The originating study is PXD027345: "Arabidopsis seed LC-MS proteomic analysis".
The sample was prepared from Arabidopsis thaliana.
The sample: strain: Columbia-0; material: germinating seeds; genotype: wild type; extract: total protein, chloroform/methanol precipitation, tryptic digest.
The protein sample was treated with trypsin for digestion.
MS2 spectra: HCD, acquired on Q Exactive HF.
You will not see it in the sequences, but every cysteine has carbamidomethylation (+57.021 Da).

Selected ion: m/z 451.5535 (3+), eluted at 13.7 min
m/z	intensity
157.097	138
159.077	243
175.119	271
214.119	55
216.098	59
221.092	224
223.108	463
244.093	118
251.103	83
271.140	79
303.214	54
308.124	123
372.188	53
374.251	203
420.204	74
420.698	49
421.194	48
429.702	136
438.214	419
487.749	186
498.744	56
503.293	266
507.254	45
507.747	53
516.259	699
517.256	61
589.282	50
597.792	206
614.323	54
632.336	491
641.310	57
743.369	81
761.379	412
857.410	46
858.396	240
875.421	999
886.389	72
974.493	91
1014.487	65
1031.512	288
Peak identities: int GV = 157.10, b2 = 159.08, y1 = 175.12, int VN = 214.12, int NE-CO = 216.10, int YG = 221.09, int SY-CO = 223.11, int NE = 244.09, int SY = 251.10, int GVN = 271.14, y2 = 303.21, int SYG = 308.12, y6-H2O²⁺ = 372.19, y3 = 374.25, y7-NH3²⁺ = 429.70, y7²⁺ = 438.21, y8²⁺ = 487.75, y4 = 503.29, y9-H2O²⁺ = 507.25, y9-NH3²⁺ = 507.75, y9²⁺ = 516.26, y10-NH3²⁺ = 589.28, y10²⁺ = 597.79, y5-H2O = 614.32, y5 = 632.34, y11²⁺ = 641.31, y6-H2O = 743.37, y6 = 761.38, y7-H2O = 857.41, y7-NH3 = 858.40, y7 = 875.42, y8 = 974.49, y9-NH3 = 1014.49, y9 = 1031.51
Candidates:
1. ASYGVNEEEAKR (prob. 0.99)
Chemical formula: C56H89N17O22
Theoretical neutral mass: 1351.6368 Da
Precursor error: +1.4 ppm
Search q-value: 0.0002
Measured neutral mass: 1351.639 Da